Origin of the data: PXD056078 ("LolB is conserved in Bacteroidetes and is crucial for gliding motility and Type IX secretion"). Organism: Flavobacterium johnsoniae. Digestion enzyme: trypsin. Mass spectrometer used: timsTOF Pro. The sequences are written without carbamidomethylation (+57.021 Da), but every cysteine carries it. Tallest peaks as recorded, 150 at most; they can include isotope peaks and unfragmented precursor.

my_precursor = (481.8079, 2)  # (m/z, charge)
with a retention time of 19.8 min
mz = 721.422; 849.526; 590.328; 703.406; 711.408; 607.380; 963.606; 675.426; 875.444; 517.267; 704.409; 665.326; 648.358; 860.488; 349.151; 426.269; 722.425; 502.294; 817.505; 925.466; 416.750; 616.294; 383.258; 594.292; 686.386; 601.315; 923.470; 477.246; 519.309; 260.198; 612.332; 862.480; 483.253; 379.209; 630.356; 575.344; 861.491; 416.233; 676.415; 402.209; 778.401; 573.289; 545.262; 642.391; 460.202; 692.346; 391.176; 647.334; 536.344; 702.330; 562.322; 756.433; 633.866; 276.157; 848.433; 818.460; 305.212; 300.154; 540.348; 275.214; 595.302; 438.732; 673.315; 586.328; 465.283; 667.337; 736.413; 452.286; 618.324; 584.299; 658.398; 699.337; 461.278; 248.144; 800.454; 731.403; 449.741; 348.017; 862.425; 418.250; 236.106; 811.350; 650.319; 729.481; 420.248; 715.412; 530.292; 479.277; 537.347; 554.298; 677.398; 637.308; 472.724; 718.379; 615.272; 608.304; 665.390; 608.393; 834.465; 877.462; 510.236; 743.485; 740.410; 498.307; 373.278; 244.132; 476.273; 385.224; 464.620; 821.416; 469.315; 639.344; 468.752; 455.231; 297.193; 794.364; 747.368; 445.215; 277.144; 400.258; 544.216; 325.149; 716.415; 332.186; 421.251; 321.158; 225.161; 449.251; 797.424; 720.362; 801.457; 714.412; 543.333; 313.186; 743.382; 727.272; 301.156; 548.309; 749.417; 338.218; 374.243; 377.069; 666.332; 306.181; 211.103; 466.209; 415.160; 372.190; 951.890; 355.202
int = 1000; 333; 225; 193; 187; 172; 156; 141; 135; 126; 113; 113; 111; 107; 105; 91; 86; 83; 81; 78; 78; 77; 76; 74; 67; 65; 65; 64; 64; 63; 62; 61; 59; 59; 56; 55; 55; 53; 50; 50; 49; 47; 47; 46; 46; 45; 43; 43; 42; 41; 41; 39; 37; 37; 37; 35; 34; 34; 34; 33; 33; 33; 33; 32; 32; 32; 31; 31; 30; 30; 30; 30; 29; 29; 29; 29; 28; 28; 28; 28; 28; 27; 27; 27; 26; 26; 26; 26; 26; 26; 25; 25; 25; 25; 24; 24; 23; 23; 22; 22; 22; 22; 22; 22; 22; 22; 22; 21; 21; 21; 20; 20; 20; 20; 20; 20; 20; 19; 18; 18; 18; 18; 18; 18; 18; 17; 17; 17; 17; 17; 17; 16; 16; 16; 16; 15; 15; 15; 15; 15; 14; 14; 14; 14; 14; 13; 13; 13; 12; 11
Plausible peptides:
* LKNAYIIK | very strong, 99%
Chemical formula: C46H79N11O11 | Precursor mass error: +5.4 ppm | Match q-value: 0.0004 | Observed mass: 961.601 Da | Order not fixed by the main ion series: I7-K8
Assignments: 260.198 -> y2 +IK; 373.278 -> y3 +I; 536.344 -> y4 +Y; 607.380 -> y5 +A; 721.422 -> y6 +N; 849.526 -> y7 +K; 590.328 -> b5; 703.406 -> b6 +I; 519.309 -> y4-NH3; 416.750 -> y7-NH3 2+; 225.161 -> b2-NH3; 338.218 -> b3-H2O; 686.386 -> b6-NH3; 349.151 -> int(NAY); 461.278 -> int(AYII); 477.246 -> int(KNAY); 537.347 -> y4 isotope; 704.409 -> b6 isotope; 722.425 -> y6 isotope